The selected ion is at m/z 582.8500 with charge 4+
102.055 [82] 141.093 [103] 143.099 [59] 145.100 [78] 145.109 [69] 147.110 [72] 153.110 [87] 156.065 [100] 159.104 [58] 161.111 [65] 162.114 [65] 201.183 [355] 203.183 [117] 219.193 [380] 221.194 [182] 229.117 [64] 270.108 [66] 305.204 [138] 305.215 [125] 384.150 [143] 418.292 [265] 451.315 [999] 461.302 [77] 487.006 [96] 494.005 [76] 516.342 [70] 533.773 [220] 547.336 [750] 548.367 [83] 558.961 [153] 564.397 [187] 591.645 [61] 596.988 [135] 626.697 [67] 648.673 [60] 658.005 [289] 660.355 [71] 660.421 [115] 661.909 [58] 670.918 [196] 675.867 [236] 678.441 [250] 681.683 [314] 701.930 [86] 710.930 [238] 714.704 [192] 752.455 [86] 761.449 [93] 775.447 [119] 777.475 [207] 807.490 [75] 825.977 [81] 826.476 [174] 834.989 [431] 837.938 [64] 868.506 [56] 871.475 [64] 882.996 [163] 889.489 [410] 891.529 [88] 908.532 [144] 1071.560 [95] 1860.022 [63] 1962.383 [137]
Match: (+304.21)-LEIDGGVK(+304.21)TENIK(+304.21) (almost certain, 99%)
PTMs: an iTRAQ 8-plex tag on the N-terminus, an iTRAQ 8-plex tag on K8 and an iTRAQ 8-plex tag on K13
Molecular formula: C82[13C]21H178N25[15N]3O31
Calculated mass: 2327.3828 Da
Error: -5.1 ppm
Intensity explained: 54%
Cleavages seen: 11 of 12
Precursor neutral mass: 2327.371 Da
Peak assignments:
y1 451.315
y2 564.397
y3 678.441
y4 807.490
y5 908.532
y6(2+) 670.918
y9(2+) 777.475
y10(2+) 834.989
y11(2+) 891.529
b1 418.292
b2 547.336
b3 660.421
b4 775.447
b6 889.489
b8(2+) 710.930
b9(2+) 761.449
b10(2+) 825.977
b11(2+) 882.996
y6-H2O(2+) 661.909
y10-NH3(2+) 826.476
b6-H2O 871.475
b8-H2O(2+) 701.930
b9-H2O(2+) 752.455
int ID 229.117
Imm-E 102.055
intact tag 305.215

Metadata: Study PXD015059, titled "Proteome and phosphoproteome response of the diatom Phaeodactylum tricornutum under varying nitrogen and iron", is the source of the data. The sample comes from Phaeodactylum tricornutum. Recorded for this sample: material: cells; fraction: fraction 3. Measurements were performed with LTQ Orbitrap Velos as the instrument.